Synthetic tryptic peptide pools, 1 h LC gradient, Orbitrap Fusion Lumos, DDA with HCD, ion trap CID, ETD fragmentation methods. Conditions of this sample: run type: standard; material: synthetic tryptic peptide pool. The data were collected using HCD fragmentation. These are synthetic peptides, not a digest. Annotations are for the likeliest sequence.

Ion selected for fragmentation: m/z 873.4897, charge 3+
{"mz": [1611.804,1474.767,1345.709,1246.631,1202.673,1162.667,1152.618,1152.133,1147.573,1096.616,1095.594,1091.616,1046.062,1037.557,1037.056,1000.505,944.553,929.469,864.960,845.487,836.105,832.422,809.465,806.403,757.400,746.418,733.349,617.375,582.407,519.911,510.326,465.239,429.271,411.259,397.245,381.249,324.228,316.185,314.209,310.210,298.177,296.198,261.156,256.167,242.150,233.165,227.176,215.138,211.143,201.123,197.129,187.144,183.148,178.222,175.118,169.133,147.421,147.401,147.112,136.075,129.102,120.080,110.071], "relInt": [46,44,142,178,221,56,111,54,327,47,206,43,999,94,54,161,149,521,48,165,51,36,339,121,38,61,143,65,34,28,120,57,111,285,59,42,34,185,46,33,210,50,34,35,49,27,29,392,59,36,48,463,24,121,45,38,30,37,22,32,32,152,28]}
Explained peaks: 175.118 -> y1 | 733.349 -> y6 | 832.422 -> y7 | 929.469 -> y8 | 465.239 -> y8^2 | 1000.505 -> y9 | 1147.573 -> y10 | 1246.631 -> y11 | 1345.709 -> y12 | 1474.767 -> y13 | 1611.804 -> y14 | 806.403 -> y14^2 | 1046.062 -> y19^2 | 1095.594 -> y20^2 | 1152.133 -> y21^2 | 1202.673 -> y22^2 | 215.138 -> b2 | 316.185 -> b3 | 429.271 -> b4 | 845.487 -> b16^2 | 1037.056 -> y19-18^2 | 1037.557 -> y19-17^2 | 197.129 -> b2-18 | 298.177 -> b3-18 | 411.259 -> b4-18 | 510.326 -> b5-18 | 187.144 -> a2 | 183.148 -> int. PL-28 | 201.123 -> int. VT | 211.143 -> int. PL | 227.176 -> int. LL | 296.198 -> int. TLV-18 | 310.210 -> int. LVP | 314.209 -> int. TLV | 324.228 -> int. PLL | 381.249 -> int. PLLG | 617.375 -> int. PLLGVH | 110.071 -> imm(H) | 120.080 -> imm(F) | 1152.618 -> y21^2 iso1
Best hit: TLTLVPLLGVHEVVFAPVTEEQAR
Assignment confidence: secure
Chemical formula: C120H196N30O35; Cleavages seen: 14 of 23; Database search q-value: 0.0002; Observed mass: 2617.447 Da; Termini: one end was not made by the enzyme; Order not shown by the fragments: T1-L2, P6-V10, T19-A23